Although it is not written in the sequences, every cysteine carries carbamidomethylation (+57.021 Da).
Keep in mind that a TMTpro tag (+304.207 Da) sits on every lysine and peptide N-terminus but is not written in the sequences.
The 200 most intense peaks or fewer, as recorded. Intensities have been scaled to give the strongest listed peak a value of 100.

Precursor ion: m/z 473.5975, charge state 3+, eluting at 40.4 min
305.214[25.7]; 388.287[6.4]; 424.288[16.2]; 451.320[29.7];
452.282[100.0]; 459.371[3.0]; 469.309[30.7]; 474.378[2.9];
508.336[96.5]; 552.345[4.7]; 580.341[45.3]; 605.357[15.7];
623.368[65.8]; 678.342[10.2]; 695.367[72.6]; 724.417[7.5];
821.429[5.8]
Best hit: FQDTDGK
Confidence in the match: 99%
Mods: only the fixed ones
Formula: C50[13C]14H101N11[15N]4O20
Mass error: +0.6 ppm
Bonds covered: 6 of 6
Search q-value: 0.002
Source protein: 6-phosphogluconate dehydrogenase, decarboxylating (PGD, P52209)
Protein's organism: Homo sapiens
Matched peaks: 305.21: whole tag, 424.29: a1, 451.32: y1, 452.28: b1, 508.34: y2, 552.35: a2, 580.34: b2, 605.36: y3-H2O, 623.37: y3, 678.34: b3-NH3, 695.37: b3, 724.42: y4, 821.43: y5-H2O

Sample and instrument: The material is from Homo sapiens. Urea lysis, reduction/alkylation, Lys-C digestion, TMTpro 16-plex labelling, pooling, high-pH reversed-phase fractionation into 24 concatenated fractions; nanoLC C18 120-min gradient, Q Exactive HF-X, top-20 DDA.